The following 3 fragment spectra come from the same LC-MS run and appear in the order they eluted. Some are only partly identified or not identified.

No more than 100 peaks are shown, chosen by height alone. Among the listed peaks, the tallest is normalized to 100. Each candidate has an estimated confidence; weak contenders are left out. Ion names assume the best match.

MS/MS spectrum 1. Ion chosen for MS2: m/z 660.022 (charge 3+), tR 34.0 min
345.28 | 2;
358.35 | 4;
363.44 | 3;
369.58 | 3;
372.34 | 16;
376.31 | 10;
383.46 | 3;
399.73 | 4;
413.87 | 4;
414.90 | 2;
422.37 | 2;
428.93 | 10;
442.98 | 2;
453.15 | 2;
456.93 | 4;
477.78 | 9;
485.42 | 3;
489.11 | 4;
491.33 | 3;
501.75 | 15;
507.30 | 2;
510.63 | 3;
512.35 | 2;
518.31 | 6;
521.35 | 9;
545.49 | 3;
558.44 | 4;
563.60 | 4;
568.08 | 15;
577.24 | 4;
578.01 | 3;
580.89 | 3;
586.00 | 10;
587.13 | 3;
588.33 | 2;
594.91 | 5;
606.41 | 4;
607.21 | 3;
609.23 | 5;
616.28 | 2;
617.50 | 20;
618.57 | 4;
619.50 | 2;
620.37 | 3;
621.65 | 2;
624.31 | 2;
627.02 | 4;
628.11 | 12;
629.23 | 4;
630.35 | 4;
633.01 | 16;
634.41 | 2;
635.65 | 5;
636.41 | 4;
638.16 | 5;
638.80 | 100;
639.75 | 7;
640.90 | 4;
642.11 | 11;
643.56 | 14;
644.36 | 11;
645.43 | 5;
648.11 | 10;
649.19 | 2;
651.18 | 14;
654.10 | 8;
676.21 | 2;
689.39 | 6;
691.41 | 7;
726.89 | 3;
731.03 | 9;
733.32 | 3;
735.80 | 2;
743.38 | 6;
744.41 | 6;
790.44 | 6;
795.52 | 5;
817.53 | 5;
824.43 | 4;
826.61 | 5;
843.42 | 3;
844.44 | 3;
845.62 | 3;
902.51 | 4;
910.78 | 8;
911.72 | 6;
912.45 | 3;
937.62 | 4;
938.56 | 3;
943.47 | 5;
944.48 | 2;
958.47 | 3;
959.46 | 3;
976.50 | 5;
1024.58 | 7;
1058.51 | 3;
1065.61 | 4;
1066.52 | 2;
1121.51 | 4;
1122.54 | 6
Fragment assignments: 518.31 = y4 | 976.50 = y8 | 638.80 = y11 2+ +QGD | 345.28 = b1 +[TMT6plex]-D | 501.75 = b5 2+ | 731.03 = b9 2+ | 654.10 = parent-H2O 3+
Leading candidate: [TMT6plex]-DK[TMT6plex]QGDITEDETIR (0.90)
Intensity explained: 23%
Bond coverage: 4 of 12
Source protein: Vacuolar protein-sorting-associated protein 36 (VPS36, Q86VN1)
Location: 204-216

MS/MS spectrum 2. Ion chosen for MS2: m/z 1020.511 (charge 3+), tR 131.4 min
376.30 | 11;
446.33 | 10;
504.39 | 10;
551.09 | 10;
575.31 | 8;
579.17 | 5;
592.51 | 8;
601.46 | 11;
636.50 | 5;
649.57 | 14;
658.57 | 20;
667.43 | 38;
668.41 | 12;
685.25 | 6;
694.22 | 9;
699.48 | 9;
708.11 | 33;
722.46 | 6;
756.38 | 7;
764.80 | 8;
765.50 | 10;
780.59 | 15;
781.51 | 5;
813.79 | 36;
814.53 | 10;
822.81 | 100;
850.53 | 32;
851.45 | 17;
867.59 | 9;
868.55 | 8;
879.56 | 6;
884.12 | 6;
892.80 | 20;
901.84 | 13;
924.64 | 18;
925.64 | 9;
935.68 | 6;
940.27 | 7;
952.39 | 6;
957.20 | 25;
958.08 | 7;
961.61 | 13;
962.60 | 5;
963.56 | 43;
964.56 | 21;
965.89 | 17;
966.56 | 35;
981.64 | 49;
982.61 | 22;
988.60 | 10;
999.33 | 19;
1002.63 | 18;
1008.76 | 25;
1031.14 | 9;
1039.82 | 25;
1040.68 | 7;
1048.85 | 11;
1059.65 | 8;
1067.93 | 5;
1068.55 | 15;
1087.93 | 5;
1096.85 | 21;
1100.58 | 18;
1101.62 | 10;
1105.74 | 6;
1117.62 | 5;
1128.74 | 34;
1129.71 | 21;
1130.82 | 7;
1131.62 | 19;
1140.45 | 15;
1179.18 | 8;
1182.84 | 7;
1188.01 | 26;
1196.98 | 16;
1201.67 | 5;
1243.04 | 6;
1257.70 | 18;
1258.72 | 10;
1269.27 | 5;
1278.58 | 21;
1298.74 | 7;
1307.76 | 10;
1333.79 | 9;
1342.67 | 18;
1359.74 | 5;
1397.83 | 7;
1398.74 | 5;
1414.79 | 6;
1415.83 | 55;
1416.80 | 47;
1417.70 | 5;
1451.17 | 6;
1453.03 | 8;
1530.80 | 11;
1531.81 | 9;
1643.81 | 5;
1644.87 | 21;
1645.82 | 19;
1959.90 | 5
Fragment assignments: -
Leading candidate: no peptide assigned

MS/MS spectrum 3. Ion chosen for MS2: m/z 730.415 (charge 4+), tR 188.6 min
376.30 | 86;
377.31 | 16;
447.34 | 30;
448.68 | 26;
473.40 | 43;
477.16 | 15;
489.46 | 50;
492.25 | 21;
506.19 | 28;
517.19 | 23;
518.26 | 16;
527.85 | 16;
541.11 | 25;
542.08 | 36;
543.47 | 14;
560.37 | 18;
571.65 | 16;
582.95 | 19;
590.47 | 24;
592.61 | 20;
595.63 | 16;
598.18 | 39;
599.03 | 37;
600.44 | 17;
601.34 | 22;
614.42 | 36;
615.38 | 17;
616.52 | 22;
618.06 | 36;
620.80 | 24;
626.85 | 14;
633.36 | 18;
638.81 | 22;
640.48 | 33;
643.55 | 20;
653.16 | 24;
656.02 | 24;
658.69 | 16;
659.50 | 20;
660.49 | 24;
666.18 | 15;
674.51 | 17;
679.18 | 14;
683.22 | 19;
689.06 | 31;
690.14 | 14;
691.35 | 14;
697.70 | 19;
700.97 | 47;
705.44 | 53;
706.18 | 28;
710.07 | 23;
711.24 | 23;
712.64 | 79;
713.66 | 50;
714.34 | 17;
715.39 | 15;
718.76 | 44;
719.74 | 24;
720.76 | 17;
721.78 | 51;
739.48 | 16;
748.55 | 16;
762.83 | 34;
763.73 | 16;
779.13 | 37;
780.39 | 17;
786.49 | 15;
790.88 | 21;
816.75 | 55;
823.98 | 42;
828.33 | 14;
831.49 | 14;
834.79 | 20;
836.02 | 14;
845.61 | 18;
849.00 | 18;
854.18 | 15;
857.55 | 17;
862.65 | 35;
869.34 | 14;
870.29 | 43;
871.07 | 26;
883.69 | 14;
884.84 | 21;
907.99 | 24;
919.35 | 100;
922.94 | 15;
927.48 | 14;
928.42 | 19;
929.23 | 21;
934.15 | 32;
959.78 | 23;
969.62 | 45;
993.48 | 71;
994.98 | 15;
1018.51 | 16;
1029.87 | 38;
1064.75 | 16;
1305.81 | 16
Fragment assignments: 376.30 = y1 +K[TMT6plex] | 489.46 = y2 +L | 590.47 = y3 +T | 862.65 = y14 2+ | 919.35 = y15 2+ +I | 640.48 = b4 | 739.48 = b5 +V | 969.62 = b7 +DD | 762.83 = b12 2+ | 1029.87 = b17 2+ | 377.31 = y1 isotope
Leading candidate: [TMT6plex]-IAIIVDDIIDDVDSFLAAAETLK[TMT6plex] (0.99)
Intensity explained: 18%
Bond coverage: 10 of 22
Source protein: Phosphoribosyl pyrophosphate synthase-associated protein 2 (PRPSAP2, O60256)
Location: 264-286

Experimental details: The specimen is from Homo sapiens. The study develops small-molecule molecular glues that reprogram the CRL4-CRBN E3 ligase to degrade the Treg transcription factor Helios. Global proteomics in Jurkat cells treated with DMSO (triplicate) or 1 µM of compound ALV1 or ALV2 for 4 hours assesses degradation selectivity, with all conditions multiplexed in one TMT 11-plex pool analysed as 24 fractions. Experimental condition: run type: fraction series; strain: Jurkat; material: cells; health: T-cell acute lymphoblastic leukemia cell line; time: 4 hours; tmt channels: vehicle (DMSO) x3, ALV1 1 µM, ALV2 1 µM; fraction: 23. Proteins were digested with trypsin. Spectra from Orbitrap Fusion Lumos, fragmentation method CID. Expect fragment mass errors of up to 0.5 m/z.